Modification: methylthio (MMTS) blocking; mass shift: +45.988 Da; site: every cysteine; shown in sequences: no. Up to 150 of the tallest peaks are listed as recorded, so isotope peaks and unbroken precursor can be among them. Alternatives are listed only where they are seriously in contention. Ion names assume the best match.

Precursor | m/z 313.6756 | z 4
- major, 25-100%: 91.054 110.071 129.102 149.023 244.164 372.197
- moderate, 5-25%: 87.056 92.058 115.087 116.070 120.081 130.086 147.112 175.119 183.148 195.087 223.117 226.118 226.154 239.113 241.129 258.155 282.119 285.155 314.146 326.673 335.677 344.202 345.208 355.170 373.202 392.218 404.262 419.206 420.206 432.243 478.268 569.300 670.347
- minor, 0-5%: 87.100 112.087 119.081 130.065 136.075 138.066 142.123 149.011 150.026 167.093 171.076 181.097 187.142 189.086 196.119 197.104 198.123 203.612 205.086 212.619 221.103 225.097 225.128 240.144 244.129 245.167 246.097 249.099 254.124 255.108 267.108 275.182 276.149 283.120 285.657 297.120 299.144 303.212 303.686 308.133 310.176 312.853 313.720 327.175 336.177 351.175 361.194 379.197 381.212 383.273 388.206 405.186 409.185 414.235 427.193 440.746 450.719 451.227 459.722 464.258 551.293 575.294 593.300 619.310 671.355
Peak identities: {"87.06": "immonium N", "110.07": "immonium H", "112.09": "immonium R-17", "129.10": "y1-18", "130.09": "y1-17", "147.11": "y1", "226.15": "y2-18", "240.14": "b2-18", "241.13": "b2-17", "244.16": "y2", "245.17": "y2 M+1", "258.16": "b2", "276.15": "y5-18^2", "285.16": "y5^2", "285.66": "y5^2 M+1", "326.67": "y6-18^2", "327.18": "y6-18^2 M+1", "335.68": "y6^2", "336.18": "y6^2 M+1", "344.20": "a3", "355.17": "b3-17", "372.20": "b3", "373.20": "b3 M+1", "392.22": "y7^2", "414.24": "y4-18", "427.19": "int(THST)", "432.24": "y4", "440.75": "y8^2", "551.29": "y5-18", "569.30": "y5", "670.35": "y6", "671.36": "y6 M+1"}
Suggested sequence: TRNPLTHSTPK
Posterior probability: 99%
Calculated monoisotopic mass: 1250.6731 Da
Share of listed intensity explained: 47%
Bonds covered: 8 of 10
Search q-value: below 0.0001
Stretches of unproven order: T1-R2, S8-T9

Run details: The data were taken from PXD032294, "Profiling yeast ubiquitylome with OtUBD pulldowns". The sample material stems from Saccharomyces cerevisiae. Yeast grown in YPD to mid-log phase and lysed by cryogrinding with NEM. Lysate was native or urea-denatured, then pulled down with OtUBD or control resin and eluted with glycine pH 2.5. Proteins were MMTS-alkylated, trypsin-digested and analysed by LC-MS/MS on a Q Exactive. Protein digestion was performed with trypsin. Spectra were acquired on Q Exactive.